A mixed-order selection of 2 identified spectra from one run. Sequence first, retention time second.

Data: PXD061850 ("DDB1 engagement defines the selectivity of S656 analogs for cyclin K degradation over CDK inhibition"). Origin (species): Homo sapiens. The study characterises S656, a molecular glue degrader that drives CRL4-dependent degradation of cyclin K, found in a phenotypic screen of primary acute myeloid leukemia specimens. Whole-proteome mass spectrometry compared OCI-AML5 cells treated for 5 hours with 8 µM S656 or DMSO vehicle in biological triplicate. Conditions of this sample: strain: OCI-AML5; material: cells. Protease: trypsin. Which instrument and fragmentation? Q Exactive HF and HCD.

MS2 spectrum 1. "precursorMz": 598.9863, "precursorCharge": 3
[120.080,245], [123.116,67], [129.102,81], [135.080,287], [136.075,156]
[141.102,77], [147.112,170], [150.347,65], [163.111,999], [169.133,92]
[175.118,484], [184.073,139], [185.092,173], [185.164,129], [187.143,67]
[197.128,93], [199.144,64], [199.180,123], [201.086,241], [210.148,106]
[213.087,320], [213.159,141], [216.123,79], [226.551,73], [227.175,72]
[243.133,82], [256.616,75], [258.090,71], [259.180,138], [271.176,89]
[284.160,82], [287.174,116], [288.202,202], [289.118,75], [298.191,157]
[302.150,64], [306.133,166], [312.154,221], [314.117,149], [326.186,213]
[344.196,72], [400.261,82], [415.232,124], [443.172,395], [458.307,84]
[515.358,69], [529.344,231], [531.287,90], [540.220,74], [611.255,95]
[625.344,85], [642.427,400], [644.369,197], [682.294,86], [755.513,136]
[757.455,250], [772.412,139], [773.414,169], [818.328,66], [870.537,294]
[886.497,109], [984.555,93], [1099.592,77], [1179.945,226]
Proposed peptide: [+26.0157]-AC[+57.0215]ANPAAGSVILLENLR
Estimated probability: 0.90
Next best: none
Annotation: y1 (175.118), y2 (288.202), y4 (531.287), y5 (644.369), y6 (757.455), y7 (870.537), b2 (258.090), b4 (443.172), b5 (540.220), b6 (611.255), b7 (682.294), y2-17 (271.176)
Elution time: 119.1 minutes

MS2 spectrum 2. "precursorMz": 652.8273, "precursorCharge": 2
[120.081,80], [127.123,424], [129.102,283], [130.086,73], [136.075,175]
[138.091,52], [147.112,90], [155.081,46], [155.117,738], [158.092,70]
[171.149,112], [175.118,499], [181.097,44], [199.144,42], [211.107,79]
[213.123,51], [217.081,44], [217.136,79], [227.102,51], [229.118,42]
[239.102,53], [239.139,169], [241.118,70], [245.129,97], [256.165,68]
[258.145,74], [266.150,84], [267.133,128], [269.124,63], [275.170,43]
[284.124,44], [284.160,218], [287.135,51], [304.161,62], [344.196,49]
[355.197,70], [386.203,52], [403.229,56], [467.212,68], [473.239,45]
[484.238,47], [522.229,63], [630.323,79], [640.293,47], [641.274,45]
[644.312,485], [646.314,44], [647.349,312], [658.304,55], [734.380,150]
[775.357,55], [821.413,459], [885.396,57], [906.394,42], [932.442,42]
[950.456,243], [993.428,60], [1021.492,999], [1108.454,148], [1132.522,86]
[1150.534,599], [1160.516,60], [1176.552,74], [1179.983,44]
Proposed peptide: [+26.0157]-KEAESSPFVER
Estimated probability: 0.90
Next best: none
Annotation: y1 (175.118), y2 (304.161), y3 (403.229), y5 (647.349), y6 (734.380), y7 (821.413), y8 (950.456), y9 (1021.492), y10 (1150.534), b1 (155.117), b2 (284.160), b3 (355.197), b4 (484.238), b6 (658.304), y1-17 (158.092), y2-17 (287.135), y3-17 (386.203), y5-17 (630.323), y8-18 (932.442), y10-18 (1132.522), b2-18 (266.150), b2-17 (267.133), b4-17 (467.212), b6-18 (640.293), b6-17 (641.274), b8-17 (885.396), a1 (127.123), a2 (256.165), precursor-17(2+) (644.312), int(VE-18) (211.107), int(ES) (217.081), int(VE) (229.118), int(PF) (245.129), int(PFV) (344.196), int(PFVE) (473.239), imm. F (120.081)
Elution time: 42.1 minutes